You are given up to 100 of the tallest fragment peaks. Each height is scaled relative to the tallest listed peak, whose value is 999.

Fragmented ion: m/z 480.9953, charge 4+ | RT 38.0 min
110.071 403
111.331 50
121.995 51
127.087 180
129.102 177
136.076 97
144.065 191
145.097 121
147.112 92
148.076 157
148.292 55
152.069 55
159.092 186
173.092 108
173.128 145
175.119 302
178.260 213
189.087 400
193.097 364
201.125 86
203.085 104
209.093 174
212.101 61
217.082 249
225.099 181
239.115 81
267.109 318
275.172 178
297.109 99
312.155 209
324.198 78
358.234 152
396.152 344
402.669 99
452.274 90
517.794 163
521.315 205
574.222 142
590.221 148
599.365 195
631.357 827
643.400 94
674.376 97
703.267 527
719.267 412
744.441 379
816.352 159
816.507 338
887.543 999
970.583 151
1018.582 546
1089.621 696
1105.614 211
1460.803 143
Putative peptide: (cam)-YSHEEIAM(ox)ATVTALRR, 40% or YSH(cam)EEIAM(ox)ATVTALRR, 25% or YSHE(cam)EIAM(ox)ATVTALRR, 10%
Positional isomers that this scan does not fully resolve.
Neutral mass: 1919.952 Da
Marked peaks for the first candidate: 887.543 y8 | 703.267 b5 | 110.071 H immonium | 193.097 a1 | 396.152 internal HEE | 816.507 y7 | 175.119 y1 | 1105.614 y10 | 599.365 y5-NH3 | 517.794 y9(2+) | 816.352 b6 | 358.234 y6(2+) | 970.583 y9-CH4SO | 574.222 b4 | 136.076 Y immonium | 674.376 y12(2+)

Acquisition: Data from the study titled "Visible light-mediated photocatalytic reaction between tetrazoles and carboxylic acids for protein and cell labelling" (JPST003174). The study develops a visible light-driven photocatalytic conversion of tetrazoles into nitrile imines that react with carboxylic acids in water, used to label carboxylic acid residues in proteins. Purified model proteins (bovine serum albumin, aldolase, chymotrypsinogen, glutathione S-transferase) and a control versus probe-treated sample were analysed by mass spectrometry to identify labelled sites. Sample details: material: aldolase protein. Digestion was done with trypsin. Fragmentation was done with HCD.